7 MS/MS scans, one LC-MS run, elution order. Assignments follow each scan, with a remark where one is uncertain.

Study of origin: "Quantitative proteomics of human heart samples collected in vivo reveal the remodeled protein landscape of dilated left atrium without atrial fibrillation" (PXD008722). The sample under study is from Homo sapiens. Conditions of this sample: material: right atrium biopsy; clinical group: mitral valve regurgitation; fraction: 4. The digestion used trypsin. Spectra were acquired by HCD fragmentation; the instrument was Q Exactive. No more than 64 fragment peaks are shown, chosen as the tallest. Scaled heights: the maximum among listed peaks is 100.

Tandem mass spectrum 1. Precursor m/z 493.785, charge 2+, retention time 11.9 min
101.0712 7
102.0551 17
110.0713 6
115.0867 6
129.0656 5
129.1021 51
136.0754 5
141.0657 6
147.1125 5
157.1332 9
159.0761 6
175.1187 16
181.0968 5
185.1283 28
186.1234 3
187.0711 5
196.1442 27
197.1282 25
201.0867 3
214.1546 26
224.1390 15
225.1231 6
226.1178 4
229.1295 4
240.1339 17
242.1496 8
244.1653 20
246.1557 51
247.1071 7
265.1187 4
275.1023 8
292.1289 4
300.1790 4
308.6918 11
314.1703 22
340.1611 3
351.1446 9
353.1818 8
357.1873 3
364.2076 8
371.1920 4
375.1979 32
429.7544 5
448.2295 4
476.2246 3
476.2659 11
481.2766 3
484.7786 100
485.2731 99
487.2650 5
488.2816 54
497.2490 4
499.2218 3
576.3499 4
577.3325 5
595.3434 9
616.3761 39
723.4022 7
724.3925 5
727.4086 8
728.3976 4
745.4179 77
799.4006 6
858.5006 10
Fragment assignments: 175.1187 = y1+ | 246.1557 = y2+ | 375.1979 = y3+ | 488.2816 = y4+ | 616.3761 = y5+ | 308.6918 = y5++ | 745.4179 = y6+ | 858.5006 = y7+ | 429.7544 = y7++ | 242.1496 = b2+ | 371.1920 = b3+ | 229.1295 = y2-NH3+ | 357.1873 = y3-H2O+ | 300.1790 = y5-NH3++ | 727.4086 = y6-H2O+ | 728.3976 = y6-NH3+ | 364.2076 = y6-H2O++ | 224.1390 = b2-H2O+ | 225.1231 = b2-NH3+ | 353.1818 = b3-H2O+ | 481.2766 = b4-H2O+ | 595.3434 = b5-NH3+ | 723.4022 = b6-H2O+ | 724.3925 = b6-NH3+ | 101.0712 = a1+ | 214.1546 = a2+ | 484.7786 = p-H2O++ | 485.2731 = p-NH3++ | 201.0867 = internal EA | 314.1703 = internal LEA | 102.0551 = Imm-E
Interpretation: QIQ(deam)KLEAR, 50%; else QLQ(deam)KLEAR, 50%
These differ only by I and L, which have the same mass.
Precursor neutral mass: 985.555 Da

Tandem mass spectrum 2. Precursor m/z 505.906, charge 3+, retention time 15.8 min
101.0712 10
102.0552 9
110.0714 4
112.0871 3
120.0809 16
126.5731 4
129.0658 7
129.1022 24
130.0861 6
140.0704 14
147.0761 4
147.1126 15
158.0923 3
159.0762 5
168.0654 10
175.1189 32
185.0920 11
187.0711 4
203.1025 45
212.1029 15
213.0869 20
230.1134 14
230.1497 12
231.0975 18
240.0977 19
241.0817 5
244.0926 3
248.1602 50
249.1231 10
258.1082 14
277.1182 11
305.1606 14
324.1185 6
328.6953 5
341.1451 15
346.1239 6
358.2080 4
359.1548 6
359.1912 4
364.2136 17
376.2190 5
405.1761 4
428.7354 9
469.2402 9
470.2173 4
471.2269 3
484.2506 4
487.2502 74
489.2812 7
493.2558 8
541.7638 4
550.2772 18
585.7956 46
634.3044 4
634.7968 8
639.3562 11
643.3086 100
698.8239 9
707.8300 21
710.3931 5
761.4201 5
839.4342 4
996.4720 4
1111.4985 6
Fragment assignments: 175.1189 = y1+ | 328.6953 = y5++ | 364.2136 = y6++ | 428.7354 = y7++ | 493.2558 = y8++ | 550.2772 = y9++ | 585.7956 = y10++ | 643.3086 = y11++ | 707.8300 = y12++ | 231.0975 = b2+ | 346.1239 = b3+ | 158.0923 = y1-NH3+ | 639.3562 = y5-NH3+ | 710.3931 = y6-NH3+ | 839.4342 = y7-NH3+ | 484.2506 = y8-H2O++ | 541.7638 = y9-NH3++ | 634.3044 = y11-H2O++ | 634.7968 = y11-NH3++ | 698.8239 = y12-H2O++ | 213.0869 = b2-H2O+ | 203.1025 = a2+ | 159.0762 = internal DA-CO | 187.0711 = internal DA | 244.0926 = internal NE | 102.0552 = Imm-E | 112.0871 = Imm-R-NH3
Interpretation: TEDANEEAPLRDR, 99%
Share of listed intensity explained: 49%
Cleavages seen: 9 of 12
Precursor neutral mass: 1514.696 Da

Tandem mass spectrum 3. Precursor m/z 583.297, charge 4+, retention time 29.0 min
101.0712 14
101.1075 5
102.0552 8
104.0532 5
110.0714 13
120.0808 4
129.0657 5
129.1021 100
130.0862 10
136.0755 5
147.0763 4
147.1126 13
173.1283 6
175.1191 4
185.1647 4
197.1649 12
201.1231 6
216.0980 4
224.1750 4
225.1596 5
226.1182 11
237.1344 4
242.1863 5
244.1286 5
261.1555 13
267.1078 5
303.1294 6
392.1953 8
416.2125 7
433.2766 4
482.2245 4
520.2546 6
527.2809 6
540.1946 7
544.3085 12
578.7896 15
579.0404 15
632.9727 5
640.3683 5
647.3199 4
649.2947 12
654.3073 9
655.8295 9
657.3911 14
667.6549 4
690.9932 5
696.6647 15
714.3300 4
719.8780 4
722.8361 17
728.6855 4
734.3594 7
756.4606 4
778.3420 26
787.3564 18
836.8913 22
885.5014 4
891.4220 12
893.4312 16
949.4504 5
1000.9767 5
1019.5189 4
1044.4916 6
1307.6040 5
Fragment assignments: 147.1126 = y1+ | 261.1555 = y2+ | 392.1953 = y3+ | 520.2546 = y4+ | 649.2947 = y5+ | 778.3420 = y6+ | 891.4220 = y7+ | 1019.5189 = y8+ | 1307.6040 = y10+ | 654.3073 = y10++ | 722.8361 = y11++ | 482.2245 = y11+++ | 787.3564 = y12++ | 836.8913 = y13++ | 893.4312 = y14++ | 1000.9767 = y16++ | 667.6549 = y16+++ | 1044.4916 = y17++ | 696.6647 = y17+++ | 734.3594 = y18+++ | 242.1863 = b2+ | 544.3085 = b5+ | 657.3911 = b6+ | 756.4606 = b7+ | 885.5014 = b8+ | 655.8295 = b11++ | 719.8780 = b12++ | 129.1021 = y1-H2O+ | 130.0862 = y1-NH3+ | 244.1286 = y2-NH3+ | 224.1750 = b2-H2O+ | 225.1596 = b2-NH3+ | 527.2809 = b5-NH3+ | 640.3683 = b6-NH3+ | 647.3199 = b11-NH3++ | 101.1075 = a1+ | 578.7896 = p-NH3++++ | 173.1283 = internal LS-CO | 201.1231 = internal LS | 216.0980 = internal SQ | 267.1078 = internal EH | 303.1294 = internal SSQ | 416.2125 = internal LSSQ | 101.0712 = Imm-Q | 102.0552 = Imm-E | 104.0532 = Imm-M | 110.0714 = Imm-H | 579.0404 = p-NH3++++ 13C
Interpretation: KLSSQLVEHC(cam)QKLEEQMNK picked at isotope +1, 99%
Share of listed intensity explained: 86%
Cleavages seen: 16 of 18
Precursor neutral mass: 2329.159 Da (M+1 peak)

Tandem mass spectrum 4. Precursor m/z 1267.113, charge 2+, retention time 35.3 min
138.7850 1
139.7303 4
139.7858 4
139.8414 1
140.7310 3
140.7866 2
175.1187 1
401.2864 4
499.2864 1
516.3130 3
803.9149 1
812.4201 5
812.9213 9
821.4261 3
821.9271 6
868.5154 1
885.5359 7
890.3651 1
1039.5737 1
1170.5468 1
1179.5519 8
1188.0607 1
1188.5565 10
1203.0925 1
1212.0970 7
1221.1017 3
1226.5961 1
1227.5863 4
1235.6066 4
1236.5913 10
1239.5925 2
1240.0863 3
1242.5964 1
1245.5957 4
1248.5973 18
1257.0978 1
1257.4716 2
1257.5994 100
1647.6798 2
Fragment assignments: 175.1187 = y1+ | 401.2864 = y3+ | 516.3130 = y4+ | 885.5359 = y7+ | 821.4261 = y14++ | 1188.0607 = y21++ | 890.3651 = b9+ | 499.2864 = y4-NH3+ | 868.5154 = y7-NH3+ | 1039.5737 = y9-H2O+ | 812.4201 = y14-H2O++ | 1179.5519 = y21-NH3++ | 1170.5468 = b22-NH3++ | 1257.0978 = p-H2O++ | 1257.5994 = p-NH3++ | 812.9213 = y14-H2O++ 13C | 821.9271 = y14++ 13C | 1188.5565 = y21++ 13C
Interpretation: GVSGSC(cam)NIDVVC(cam)PEGDGRRDIIR picked at isotope +2, 90%
Share of listed intensity explained: 68%
Cleavages seen: 6 of 22
Precursor neutral mass: 2532.211 Da (M+2 peak)

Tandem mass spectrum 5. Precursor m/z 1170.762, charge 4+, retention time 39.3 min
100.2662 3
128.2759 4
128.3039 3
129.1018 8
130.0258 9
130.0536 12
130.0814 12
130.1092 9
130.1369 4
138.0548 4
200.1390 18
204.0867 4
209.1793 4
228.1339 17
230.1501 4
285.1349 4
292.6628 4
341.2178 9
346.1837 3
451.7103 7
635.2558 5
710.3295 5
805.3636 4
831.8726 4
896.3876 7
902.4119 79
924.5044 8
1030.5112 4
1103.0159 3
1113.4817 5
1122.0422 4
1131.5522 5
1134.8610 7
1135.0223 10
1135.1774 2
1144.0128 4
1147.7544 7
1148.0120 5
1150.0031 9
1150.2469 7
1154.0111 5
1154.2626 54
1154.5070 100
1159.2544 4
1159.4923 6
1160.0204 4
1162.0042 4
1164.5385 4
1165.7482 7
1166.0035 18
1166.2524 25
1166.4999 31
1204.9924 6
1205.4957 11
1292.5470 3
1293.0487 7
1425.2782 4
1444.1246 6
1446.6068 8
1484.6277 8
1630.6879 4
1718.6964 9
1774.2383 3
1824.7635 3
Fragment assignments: 346.1837 = y3+ | 635.2558 = y5+ | 805.3636 = y7+ | 902.4119 = y8+ | 451.7103 = y8++ | 1030.5112 = y9+ | 1131.5522 = y10+ | 710.3295 = y12++ | 831.8726 = y14++ | 896.3876 = y15++ | 1204.9924 = y21++ | 228.1339 = b2+ | 341.2178 = b3+ | 1135.0223 = b19++ | 1154.5070 = b20-H2O++ | 200.1390 = a2+ | 1154.0111 = p-CH4SO++++ | 1165.7482 = p-NH3++++ | 230.1501 = internal TK | 1154.2626 = p-CH4SO++++ 13C | 1166.0035 = p-NH3++++ 13C | 1166.2524 = p-NH3++++ 13C2 | 1166.4999 = p-NH3++++ 13C3 | 1205.4957 = y21++ 13C
Interpretation: NLIGTYM(ox)C(cam)IC(cam)GPGYQRRPDGEGC(cam)VDENEC(cam)QTKPGIC(cam)ENGR picked at isotope +3, 60%; else NLIGTYMC(cam)IC(cam)GP(ox)GYQRRPDGEGC(cam)VDENEC(cam)QTKPGIC(cam)ENGR picked at isotope +3, 25%; else something unlisted, 15%
The doubt is over which residue is modified.
Precursor neutral mass: 4679.019 Da (M+3 peak)

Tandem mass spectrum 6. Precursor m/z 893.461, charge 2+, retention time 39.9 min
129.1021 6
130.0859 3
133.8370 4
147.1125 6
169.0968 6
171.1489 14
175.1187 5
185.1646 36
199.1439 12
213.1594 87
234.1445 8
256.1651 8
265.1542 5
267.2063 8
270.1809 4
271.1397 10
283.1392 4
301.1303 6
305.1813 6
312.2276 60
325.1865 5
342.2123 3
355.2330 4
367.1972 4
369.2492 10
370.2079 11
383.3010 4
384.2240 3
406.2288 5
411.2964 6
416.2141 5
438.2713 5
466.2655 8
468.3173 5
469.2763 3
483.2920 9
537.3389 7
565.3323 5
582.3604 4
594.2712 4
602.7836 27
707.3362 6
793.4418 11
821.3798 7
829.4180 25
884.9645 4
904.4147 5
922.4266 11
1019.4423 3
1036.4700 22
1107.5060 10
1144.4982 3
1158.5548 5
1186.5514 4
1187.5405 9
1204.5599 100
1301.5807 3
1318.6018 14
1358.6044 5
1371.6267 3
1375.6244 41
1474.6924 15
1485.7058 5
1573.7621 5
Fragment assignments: 147.1125 = y1+ | 234.1445 = y2+ | 305.1813 = y3+ | 707.3362 = y6+ | 821.3798 = y7+ | 922.4266 = y8+ | 1036.4700 = y9+ | 1107.5060 = y10+ | 1204.5599 = y11+ | 602.7836 = y11++ | 1318.6018 = y12+ | 1375.6244 = y13+ | 1474.6924 = y14+ | 1573.7621 = y15+ | 213.1594 = b2+ | 312.2276 = b3+ | 411.2964 = b4+ | 468.3173 = b5+ | 582.3604 = b6+ | 129.1021 = y1-H2O+ | 130.0859 = y1-NH3+ | 416.2141 = y4-H2O+ | 904.4147 = y8-H2O+ | 1019.4423 = y9-NH3+ | 1186.5514 = y11-H2O+ | 1187.5405 = y11-NH3+ | 594.2712 = y11-NH3++ | 1301.5807 = y12-NH3+ | 1358.6044 = y13-NH3+ | 565.3323 = b6-NH3+ | 185.1646 = a2+ | 383.3010 = a4+ | 169.0968 = internal PA | 171.1489 = internal VV-CO | 199.1439 = internal VV | 256.1651 = internal VVG | 271.1397 = internal VGN | 283.1392 = internal NPA | 369.2492 = internal IVVG | 370.2079 = internal VVGN
Interpretation: VIVVGNPANTNC(cam)LT(fo)ASK, 75%; else something unlisted, 25%
Precursor neutral mass: 1784.907 Da

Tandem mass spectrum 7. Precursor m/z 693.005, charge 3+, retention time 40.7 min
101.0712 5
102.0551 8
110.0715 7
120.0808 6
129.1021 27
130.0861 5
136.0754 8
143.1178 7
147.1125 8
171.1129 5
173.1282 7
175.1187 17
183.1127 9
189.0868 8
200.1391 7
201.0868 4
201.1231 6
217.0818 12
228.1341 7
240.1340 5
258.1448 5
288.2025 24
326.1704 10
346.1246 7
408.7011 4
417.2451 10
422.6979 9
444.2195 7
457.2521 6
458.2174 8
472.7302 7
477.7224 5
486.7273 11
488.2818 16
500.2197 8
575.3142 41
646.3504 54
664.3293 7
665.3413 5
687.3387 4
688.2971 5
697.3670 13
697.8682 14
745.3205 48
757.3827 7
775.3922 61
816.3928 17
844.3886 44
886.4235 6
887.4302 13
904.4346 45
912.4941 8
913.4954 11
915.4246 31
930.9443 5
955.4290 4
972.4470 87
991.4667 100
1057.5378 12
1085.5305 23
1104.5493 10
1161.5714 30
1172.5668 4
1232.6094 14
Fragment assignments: 175.1187 = y1+ | 288.2025 = y2+ | 417.2451 = y3+ | 488.2818 = y4+ | 575.3142 = y5+ | 646.3504 = y6+ | 775.3922 = y7+ | 904.4346 = y8+ | 991.4667 = y9+ | 1104.5493 = y10+ | 1161.5714 = y11+ | 1232.6094 = y12+ | 500.2197 = b4+ | 688.2971 = b6+ | 745.3205 = b7+ | 844.3886 = b8+ | 422.6979 = b8++ | 915.4246 = b9+ | 458.2174 = b9++ | 972.4470 = b10+ | 486.7273 = b10++ | 1085.5305 = b11+ | 1172.5668 = b12+ | 757.3827 = y7-H2O+ | 886.4235 = y8-H2O+ | 955.4290 = b10-NH3+ | 477.7224 = b10-H2O++ | 816.3928 = a8+ | 887.4302 = a9+ | 1057.5378 = a11+ | 143.1178 = internal VA-CO | 171.1129 = internal VA | 173.1282 = internal LS-CO | 183.1127 = internal LS-H2O | 189.0868 = internal ST | 201.0868 = internal EA | 201.1231 = internal LS | 217.0818 = internal SE | 228.1341 = internal GVA | 240.1340 = internal TGV-H2O | 258.1448 = internal TGV | 346.1246 = internal SEE | 102.0551 = Imm-E
Interpretation: NRN(deam)NSTGVAGLSEEASAELR picked at isotope +1, 35%; else NRNN(deam)STGVAGLSEEASAELR picked at isotope +1, 35%; else N(deam)RNNSTGVAGLSEEASAELR picked at isotope +1, 20%
Precursor neutral mass: 2075.993 Da (M+1 peak)